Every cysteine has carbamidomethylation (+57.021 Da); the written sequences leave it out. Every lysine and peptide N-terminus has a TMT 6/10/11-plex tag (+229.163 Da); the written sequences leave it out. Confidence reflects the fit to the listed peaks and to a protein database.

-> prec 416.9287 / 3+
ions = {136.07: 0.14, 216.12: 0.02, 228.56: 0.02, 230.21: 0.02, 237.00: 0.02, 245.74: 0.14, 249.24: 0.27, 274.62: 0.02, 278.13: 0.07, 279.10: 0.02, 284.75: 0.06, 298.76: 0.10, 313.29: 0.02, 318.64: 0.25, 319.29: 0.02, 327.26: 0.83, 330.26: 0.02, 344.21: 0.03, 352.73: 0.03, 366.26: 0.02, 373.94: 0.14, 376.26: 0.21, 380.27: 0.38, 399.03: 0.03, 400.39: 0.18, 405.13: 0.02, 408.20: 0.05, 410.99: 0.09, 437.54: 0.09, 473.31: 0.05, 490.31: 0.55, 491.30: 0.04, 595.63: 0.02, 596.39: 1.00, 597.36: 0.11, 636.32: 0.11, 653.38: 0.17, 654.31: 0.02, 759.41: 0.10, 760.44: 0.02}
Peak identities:
376.26,y1
490.31,y2
245.74,y2^2+
653.38,y3
327.26,y3^2+
400.39,b2
249.24,b3^2+
596.39,b4
298.76,b4^2+
759.41,b5
380.27,b5^2+
437.54,b6^2+
636.32,y3-NH3
410.99,prec-H2O^3+
136.07,imm. Y
491.30,y2 13C
597.36,b4 13C
654.31,y3 13C
760.44,b5 13C
Suggested sequence: GLPVYNK [highly likely, 95%]
Modifications: only the fixed ones | Calculated monoisotopic mass: 1247.7644 Da | Mass error: -0.1 ppm | Share of listed intensity explained: 83% | Bond coverage: 5 of 6 | Source protein: DET1- and DDB1-associated protein 1 (DDA1, Q9BW61) | Order not fixed by the main ion series: G1-L2

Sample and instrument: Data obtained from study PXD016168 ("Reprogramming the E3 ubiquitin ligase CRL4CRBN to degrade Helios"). organism=Homo sapiens. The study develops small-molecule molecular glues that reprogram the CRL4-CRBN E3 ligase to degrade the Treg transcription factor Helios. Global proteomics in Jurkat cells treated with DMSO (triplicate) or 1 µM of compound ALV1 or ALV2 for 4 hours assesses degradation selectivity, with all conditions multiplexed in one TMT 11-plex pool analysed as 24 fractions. Sample details: run type: fraction series; strain: Jurkat; material: cells; health: T-cell acute lymphoblastic leukemia cell line; time: 4 hours; tmt channels: vehicle (DMSO) x3, ALV1 1 µM, ALV2 1 µM; fraction: 1. Proteolysis was carried out with trypsin. Fragmentation by CID; spectra measured on Orbitrap Fusion Lumos. The fragment scans are low resolution (about ±0.5 m/z).